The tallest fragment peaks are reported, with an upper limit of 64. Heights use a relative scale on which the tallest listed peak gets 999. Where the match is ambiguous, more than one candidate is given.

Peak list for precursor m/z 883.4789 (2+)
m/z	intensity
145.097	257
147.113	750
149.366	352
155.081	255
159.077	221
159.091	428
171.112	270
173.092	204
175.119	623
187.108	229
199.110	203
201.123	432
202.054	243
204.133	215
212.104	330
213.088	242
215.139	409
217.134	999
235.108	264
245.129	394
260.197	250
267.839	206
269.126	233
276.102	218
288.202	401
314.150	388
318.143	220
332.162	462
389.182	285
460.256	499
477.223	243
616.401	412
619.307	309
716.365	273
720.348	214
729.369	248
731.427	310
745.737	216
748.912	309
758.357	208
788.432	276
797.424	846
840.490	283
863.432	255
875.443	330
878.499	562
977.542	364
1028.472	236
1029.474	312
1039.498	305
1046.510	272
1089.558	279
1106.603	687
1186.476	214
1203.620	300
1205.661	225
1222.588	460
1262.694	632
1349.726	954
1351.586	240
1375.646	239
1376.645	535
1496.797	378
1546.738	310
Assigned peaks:
145.097: a2
147.113: y1
155.081: b2-H2O
173.092: b2
260.197: y2
314.150: internal-PFS-H2O
332.162: internal-PFS
389.182: internal-PFSG
616.401: y5
731.427: y6
748.912: y13++
788.432: y14-H2O++
797.424: y14++
878.499: y7
1106.603: y9
1205.661: y10
1262.694: y11
1349.726: y12
1375.646: b13-H2O
1376.645: b13-NH3
1496.797: y13
Candidate: TAPFSGVEVFN[Deamidated]KDLLK, 99%
Chemical formula: C82H128N18O25
Mass error: +7.6 ppm
Matched intensity: 41%
Bonds covered: 11 of 15
Neutral mass: 1764.943 Da

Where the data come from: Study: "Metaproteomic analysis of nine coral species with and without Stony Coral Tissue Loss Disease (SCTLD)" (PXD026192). Conditions of this sample: organism: Pseudodiploria clivosa; material: coral nubbin (tissue with skeleton). Proteolysis was carried out with trypsin. Recorded on Orbitrap Fusion Lumos.